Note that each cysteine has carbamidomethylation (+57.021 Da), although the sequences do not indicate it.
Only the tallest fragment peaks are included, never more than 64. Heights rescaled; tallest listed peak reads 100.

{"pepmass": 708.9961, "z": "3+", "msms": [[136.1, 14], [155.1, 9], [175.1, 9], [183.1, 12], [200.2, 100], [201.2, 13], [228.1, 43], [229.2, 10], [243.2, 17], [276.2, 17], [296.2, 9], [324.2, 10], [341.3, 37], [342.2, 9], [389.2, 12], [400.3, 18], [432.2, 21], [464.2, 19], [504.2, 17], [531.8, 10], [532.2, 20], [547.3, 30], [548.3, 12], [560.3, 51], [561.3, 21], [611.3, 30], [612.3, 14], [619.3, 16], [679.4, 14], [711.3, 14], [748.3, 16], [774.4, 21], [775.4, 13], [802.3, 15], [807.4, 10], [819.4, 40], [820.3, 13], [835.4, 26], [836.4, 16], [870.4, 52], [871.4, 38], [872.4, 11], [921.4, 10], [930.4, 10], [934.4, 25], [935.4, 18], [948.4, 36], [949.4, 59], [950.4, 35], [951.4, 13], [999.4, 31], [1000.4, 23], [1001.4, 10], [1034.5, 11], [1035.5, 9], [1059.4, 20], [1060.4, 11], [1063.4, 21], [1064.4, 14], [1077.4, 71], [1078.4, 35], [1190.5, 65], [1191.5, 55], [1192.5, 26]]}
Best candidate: RFQQFQNLECYFAM[Oxidation]AR
Confidence in the match: 99%
Calculated monoisotopic mass: 2123.9670 Da; Error: -0.2 ppm; Precursor neutral mass: 2123.966 Da
Fragment ions: 175.1 (y1 +R) | 464.2 (y4 +AM[Oxidation]A) | 611.3 (y5 +F) | 774.4 (y6 +Y) | 934.4 (y7 +C) | 1063.4 (y8 +E) | 432.2 (b3 +RFQ) | 560.3 (b4 +Q) | 835.4 (b6 +FQ) | 949.4 (b7 +N) | 531.8 (b8++ +L) | 228.1 (y2-H2O) | 276.2 (a2) | 679.4 (a5) | 807.4 (a6) | 921.4 (a7) | 136.1 (immonium Y) | 561.3 (b4 M+1) | 612.3 (y5 M+1) | 775.4 (y6 M+1) | 836.4 (b6 M+1) | 935.4 (y7 M+1) | 950.4 (b7 M+1) | 1064.4 (y8 M+1)

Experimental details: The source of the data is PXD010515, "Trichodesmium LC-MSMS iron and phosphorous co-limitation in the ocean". Species sampled: Trichodesmium erythraeum IMS101. Conditions of this sample: strain: IMS101. The proteins were cleaved with trypsin. The mass spectrometer used for acquisition was Orbitrap Fusion. Expect fragment mass errors of up to 0.5 m/z.